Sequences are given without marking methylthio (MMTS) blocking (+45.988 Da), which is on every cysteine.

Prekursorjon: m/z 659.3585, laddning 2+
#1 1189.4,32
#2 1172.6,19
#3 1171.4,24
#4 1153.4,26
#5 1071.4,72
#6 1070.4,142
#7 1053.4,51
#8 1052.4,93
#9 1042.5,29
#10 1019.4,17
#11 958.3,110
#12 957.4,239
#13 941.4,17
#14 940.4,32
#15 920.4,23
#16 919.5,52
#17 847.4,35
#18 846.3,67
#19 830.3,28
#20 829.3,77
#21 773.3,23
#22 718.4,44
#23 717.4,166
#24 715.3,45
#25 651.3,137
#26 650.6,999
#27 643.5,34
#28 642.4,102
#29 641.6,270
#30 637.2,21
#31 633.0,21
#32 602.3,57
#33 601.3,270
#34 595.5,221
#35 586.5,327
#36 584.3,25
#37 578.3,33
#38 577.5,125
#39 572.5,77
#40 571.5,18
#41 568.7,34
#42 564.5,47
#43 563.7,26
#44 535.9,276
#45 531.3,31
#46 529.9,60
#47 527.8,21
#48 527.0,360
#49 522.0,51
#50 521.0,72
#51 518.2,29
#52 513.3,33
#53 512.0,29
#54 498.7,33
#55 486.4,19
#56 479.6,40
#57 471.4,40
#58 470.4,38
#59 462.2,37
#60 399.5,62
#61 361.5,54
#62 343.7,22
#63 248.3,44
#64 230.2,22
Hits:
1. RLESDNNKLTK [secure]
Calculated mass: 1316.7048 Da; Precursor error: -1.8 ppm; Protein match: Lamin (BEMITA_LOCUS12440, A0A9P0F6I9); Protein's organism: Bemisia tabaci; Order not fixed by the main ion series: R1-E3
Annotated peaks: 248.3 y2 +TK, 717.4 y6, 919.5 y8 +SD, 486.4 b4, 601.3 b5 +D, 715.3 b6 +N, 829.3 b7 +N, 957.4 b8 +K, 1070.4 b9 +L, 535.9 b9++, 586.5 b10++ +T, 230.2 y2-H2O, 471.4 y4-H2O, 584.3 b5-NH3, 1052.4 b9-H2O, 527.0 b9-H2O++, 577.5 b10-H2O++, 650.6 parent-H2O++, 602.3 b5 M+1, 718.4 y6 M+1, 830.3 b7 M+1, 920.4 y8 M+1, 958.3 b8 M+1, 1071.4 b9 M+1

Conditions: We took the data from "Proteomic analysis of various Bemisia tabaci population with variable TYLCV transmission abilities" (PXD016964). The sample was prepared from Bemisia tabaci. Adults ground in liquid nitrogen, TCA-acetone precipitation, urea solubilisation, DTT reduction, MMTS blocking, trypsin digestion, SPE desalting; nanoLC C18 on LTQ Orbitrap Velos, top-10 DDA, triplicate injections with blanks. Recorded for this sample: material: whole adult insects; medium: cotton seedlings. The sample was digested using trypsin. The instrument was LTQ Orbitrap Velos. Fragment masses are of low resolution, good to about 0.5 m/z.